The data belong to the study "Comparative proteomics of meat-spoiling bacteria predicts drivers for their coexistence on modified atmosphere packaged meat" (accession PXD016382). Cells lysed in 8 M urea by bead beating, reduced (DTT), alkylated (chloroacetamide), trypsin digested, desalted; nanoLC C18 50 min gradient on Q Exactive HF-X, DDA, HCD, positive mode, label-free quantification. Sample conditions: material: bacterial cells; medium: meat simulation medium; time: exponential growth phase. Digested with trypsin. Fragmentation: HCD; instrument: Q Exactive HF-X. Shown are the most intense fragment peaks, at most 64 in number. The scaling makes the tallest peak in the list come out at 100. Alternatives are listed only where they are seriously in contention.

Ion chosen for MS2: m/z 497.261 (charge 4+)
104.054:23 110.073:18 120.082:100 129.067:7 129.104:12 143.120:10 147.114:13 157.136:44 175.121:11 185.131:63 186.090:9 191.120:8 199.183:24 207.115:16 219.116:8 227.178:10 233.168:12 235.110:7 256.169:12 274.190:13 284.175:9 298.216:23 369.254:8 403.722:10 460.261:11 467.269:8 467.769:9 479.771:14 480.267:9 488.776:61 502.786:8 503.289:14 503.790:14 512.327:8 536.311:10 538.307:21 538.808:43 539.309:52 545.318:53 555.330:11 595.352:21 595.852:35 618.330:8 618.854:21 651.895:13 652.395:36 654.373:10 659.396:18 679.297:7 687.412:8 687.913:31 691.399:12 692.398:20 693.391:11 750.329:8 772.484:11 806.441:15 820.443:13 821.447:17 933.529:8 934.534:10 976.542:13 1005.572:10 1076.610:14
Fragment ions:
120.082,Imm-F
488.776,y9++
545.318,y10++
104.054,Imm-M
618.854,y11++
538.307,y5-NH3
692.398,y6
110.073,Imm-H
806.441,y7
479.771,y9-H2O++
820.443,y15++
147.114,y1
976.542,y9
129.104,y1-H2O
555.330,y5
460.261,y8++
536.311,y10-H2O++
403.722,y7++
654.373,y12++
284.175,y2
480.267,y9-NH3++
750.329,b8
129.067,b2
679.297,b7
Ranking:
* AGMSFANAFLGINHSLAHK - near certain, 99%
Formula: C89H136N26O24S
Theoretical neutral mass: 1984.9942 Da
Matched intensity: 41%
Cleavages seen: 12 of 18
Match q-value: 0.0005
Source protein: Aldehyde-alcohol dehydrogenase (adhE, A0AB35G039)
Organism: Leuconostoc gelidum
Specificity: one end was not made by the enzyme
Order not shown by the fragments: A1-G2, M3-S4, F5-N7, S15-A17